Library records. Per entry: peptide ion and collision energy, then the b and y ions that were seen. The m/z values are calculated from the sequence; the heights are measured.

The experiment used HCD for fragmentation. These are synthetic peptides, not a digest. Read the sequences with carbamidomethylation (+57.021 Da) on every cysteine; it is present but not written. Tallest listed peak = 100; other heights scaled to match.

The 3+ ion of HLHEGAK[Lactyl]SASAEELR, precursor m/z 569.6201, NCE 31
175.119 | 38 <y1>
194.608 | 3 <b3(2+)>
251.150 | 22 <b2>
287.640 | 16 <b5(2+)>
288.203 | 32 <y2>
323.159 | 12 <b6(2+)>
352.682 | 4 <y6(2+)>
388.201 | 14 <y7(2+)>
388.209 | 14 <b3>
417.246 | 14 <y3>
423.217 | 74 <b7(2+)>
466.733 | 42 <b8(2+)>
502.251 | 11 <b9(2+)>
517.252 | 15 <b4>
531.775 | 5 <y9(2+)>
545.767 | 16 <b10(2+)>
546.288 | 39 <y4>
567.293 | 4 <y10(2+)>
574.273 | 6 <b5>
617.325 | 31 <y5>
645.310 | 57 <b6>
645.807 | 9 <b12(2+)>
704.357 | 100 <y6>
710.329 | 4 <b13(2+)>
775.394 | 44 <y7>
785.397 | 5 <y14(2+)>
845.426 | 18 <b7>
862.427 | 77 <y8>
932.458 | 3 <b8>
1003.496 | 1 <b9>
1062.543 | 10 <y9>
1133.580 | 8 <y10>
1190.601 | 2 <y11>
1419.650 | 1 <b13>

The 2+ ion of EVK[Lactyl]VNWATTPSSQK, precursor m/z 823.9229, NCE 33
147.113 | 10 <y1>
229.118 | 5 <b2>
275.171 | 6 <y2>
362.203 | 9 <y3>
429.234 | 40 <b3>
449.235 | 5 <y4>
546.288 | 100 <y5>
647.336 | 25 <y6>
748.384 | 29 <y7>
819.421 | 47 <y8>
1005.500 | 28 <y9>
1119.543 | 58 <y10>
1218.611 | 27 <y11>
1418.727 | 5 <y12>

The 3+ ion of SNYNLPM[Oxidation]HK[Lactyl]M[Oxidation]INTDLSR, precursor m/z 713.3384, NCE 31
175.119 | 21 <y1>
202.082 | 100 <b2>
262.151 | 11 <y2>
296.158 | 1 <y5(2+)>
365.146 | 16 <b3>
375.235 | 30 <y3>
479.188 | 19 <b4>
487.213 | 3 <b8(2+)>
490.262 | 9 <y4>
583.298 | 6 <y9(2+)>
591.310 | 12 <y5>
592.273 | 23 <b5>
651.827 | 23 <y10(2+)>
689.325 | 1 <b6>
705.353 | 28 <y6>
725.345 | 8 <y11(2+)>
773.871 | 95 <y12(2+)>
818.437 | 6 <y7>
830.413 | 17 <y13(2+)>
965.472 | 13 <y8>
968.966 | 11 <y15(2+)>
1165.588 | 12 <y9>
1302.647 | 8 <y10>
1433.655 | 1 <b11>
1546.735 | 1 <y12>

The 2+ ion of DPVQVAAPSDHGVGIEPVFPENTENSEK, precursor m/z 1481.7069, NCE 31
147.113 | 8 <y1>
213.087 | 14 <b2>
312.155 | 9 <b3>
363.187 | 27 <y3>
440.214 | 70 <b4>
477.230 | 24 <y4>
539.282 | 100 <b5>
606.273 | 6 <y5>
610.320 | 56 <b6>
681.357 | 83 <b7>
707.321 | 3 <y6>
778.409 | 5 <b8>
821.364 | 97 <y7>
835.413 | 9 <b17(2+)>
950.406 | 2 <y8>
980.468 | 6 <b10>
1047.459 | 88 <y9>
1117.527 | 3 <b11>
1141.532 | 6 <y21(2+)>
1174.549 | 4 <b12>
1194.527 | 39 <y10>
1212.569 | 5 <y23(2+)>
1273.617 | 17 <b13>
1330.639 | 4 <b14>
1375.667 | 4 <y26(2+)>
1390.649 | 44 <y12>
1443.723 | 9 <b15>
1519.691 | 3 <y13>
1689.797 | 3 <y15>
1768.886 | 4 <b18>
1982.945 | 2 <y18>

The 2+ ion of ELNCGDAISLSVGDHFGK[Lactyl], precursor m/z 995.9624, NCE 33
110.071 | 10 <imm(H)>
243.134 | 26 <b2>
423.224 | 14 <y3>
874.899 | 6 <y16(2+)>
1031.516 | 9 <y9>
1118.548 | 100 <y10>
1231.632 | 35 <y11>

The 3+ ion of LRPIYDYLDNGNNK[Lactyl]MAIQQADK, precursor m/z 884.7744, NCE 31
147.113 | 28 <y1>
262.140 | 30 <y2>
270.192 | 39 <b2>
295.151 | 3 <y5(2+)>
333.177 | 25 <y3>
367.245 | 9 <b3>
379.713 | 9 <b6(2+)>
387.211 | 18 <y7(2+)>
461.235 | 64 <y4>
480.329 | 16 <b4>
575.301 | 10 <b9(2+)>
589.294 | 45 <y5>
632.322 | 6 <b10(2+)>
643.393 | 4 <b5>
695.343 | 4 <y12(2+)>
702.378 | 43 <y6>
758.420 | 45 <b6>
773.415 | 100 <y7>
874.934 | 21 <b14(2+)>
904.456 | 78 <y8>
921.483 | 17 <b7>
1034.567 | 5 <b8>
1096.544 | 7 <b18(2+)>
1104.572 | 19 <y9>
1149.594 | 16 <b9>
1160.573 | 3 <b19(2+)>
1218.615 | 4 <y10>
1320.658 | 4 <b11>
1389.679 | 9 <y12>
1434.701 | 12 <b12>
1503.722 | 2 <y13>
1548.744 | 11 <b13>
1748.860 | 2 <b14>

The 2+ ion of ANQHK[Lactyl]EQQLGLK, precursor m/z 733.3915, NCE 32
147.113 | 100 <y1>
186.087 | 22 <b2>
260.197 | 38 <y2>
314.146 | 21 <b3>
317.218 | 60 <y3>
430.302 | 38 <y4>
451.205 | 43 <b4>
518.744 | 21 <b8(2+)>
558.361 | 17 <y5>
575.286 | 1 <b9(2+)>
576.822 | 32 <y9(2+)>
603.797 | 14 <b10(2+)>
651.321 | 20 <b5>
686.420 | 10 <y6>
780.363 | 20 <b6>
815.462 | 39 <y7>
908.422 | 16 <b7>
1015.578 | 43 <y8>
1149.565 | 26 <b9>
1152.637 | 39 <y9>
1206.586 | 22 <b10>
1280.696 | 14 <y10>
1319.670 | 8 <b11>

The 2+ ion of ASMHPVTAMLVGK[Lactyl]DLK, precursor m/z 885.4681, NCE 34
147.113 | 100 <y1>
159.076 | 8 <b2>
260.197 | 26 <y2>
375.224 | 93 <y3>
398.195 | 9 <b8(2+)>
427.176 | 62 <b4>
575.340 | 14 <y4>
623.297 | 13 <b6>
632.361 | 33 <y5>
698.360 | 16 <b13(2+)>
731.430 | 14 <y6>
795.382 | 8 <b8>
926.422 | 12 <b9>
1039.506 | 10 <b10>
1138.575 | 15 <b11>
1147.639 | 16 <y10>
1343.760 | 41 <y12>

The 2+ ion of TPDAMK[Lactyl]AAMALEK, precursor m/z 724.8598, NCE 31
147.113 | 62 <y1>
199.108 | 32 <b2>
276.155 | 29 <y2>
314.135 | 45 <b3>
367.199 | 16 <y7(2+)>
385.172 | 67 <b4>
394.186 | 9 <b7(2+)>
460.277 | 21 <y4>
516.212 | 13 <b5>
530.744 | 4 <b10(2+)>
587.286 | 5 <b11(2+)>
591.317 | 22 <y5>
625.810 | 7 <y11(2+)>
662.354 | 49 <y6>
716.328 | 25 <b6>
733.391 | 33 <y7>
933.507 | 14 <y8>
1064.548 | 5 <y9>
1135.585 | 22 <y10>
1173.564 | 2 <b11>
1250.612 | 100 <y11>

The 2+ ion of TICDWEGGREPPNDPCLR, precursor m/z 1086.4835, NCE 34
175.119 | 12 <y1>
215.139 | 2 <b2>
490.197 | 2 <b4>
545.286 | 100 <y4>
684.328 | 5 <y12(2+)>
841.889 | 5 <y14(2+)>
968.462 | 9 <y8>
1204.505 | 7 <b10>
1627.681 | 34 <b14>

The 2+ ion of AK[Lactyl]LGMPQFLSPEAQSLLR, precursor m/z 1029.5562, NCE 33
175.119 | 23 <y1>
272.160 | 33 <b2>
288.203 | 7 <y2>
385.245 | 8 <b3>
442.266 | 19 <b4>
488.319 | 4 <y4>
573.305 | 9 <b10(2+)>
573.307 | 9 <b5>
616.378 | 2 <y5>
687.415 | 8 <y6>
743.407 | 6 <y13(2+)>
913.510 | 39 <y8>
1000.542 | 39 <y9>
1113.626 | 22 <y10>
1260.695 | 23 <y11>
1371.698 | 4 <b12>
1388.753 | 5 <y12>
1485.806 | 100 <y13>
1673.868 | 13 <y15>
1786.952 | 5 <y16>

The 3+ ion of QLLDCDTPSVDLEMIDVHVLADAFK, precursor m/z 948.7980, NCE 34
147.113 | 53 <y1>
183.113 | 16 <y3(2+)>
242.150 | 100 <b2>
294.181 | 30 <y2>
355.234 | 40 <b3>
365.218 | 44 <y3>
470.261 | 23 <b4>
480.245 | 27 <y4>
551.282 | 36 <y5>
557.798 | 10 <y10(2+)>
630.292 | 10 <b5>
664.366 | 69 <y6>
763.435 | 52 <y7>
846.366 | 14 <b7>
900.494 | 70 <y8>
999.562 | 41 <y9>
1000.014 | 16 <y18(2+)>
1114.589 | 65 <y10>
1227.673 | 40 <y11>
1358.714 | 39 <y12>
1487.756 | 33 <y13>
1600.840 | 15 <y14>
1715.867 | 18 <y15>
1999.021 | 13 <y18>

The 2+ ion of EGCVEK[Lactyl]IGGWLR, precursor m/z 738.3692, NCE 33
175.119 | 54 <y1>
187.071 | 3 <b2>
288.203 | 11 <y2>
351.208 | 7 <y6(2+)>
446.170 | 5 <b4>
531.304 | 18 <y4>
588.325 | 100 <y5>
673.848 | 4 <y11(2+)>
701.409 | 62 <y6>
901.525 | 62 <y7>
1030.568 | 95 <y8>
1129.636 | 34 <y9>
1346.688 | 4 <y11>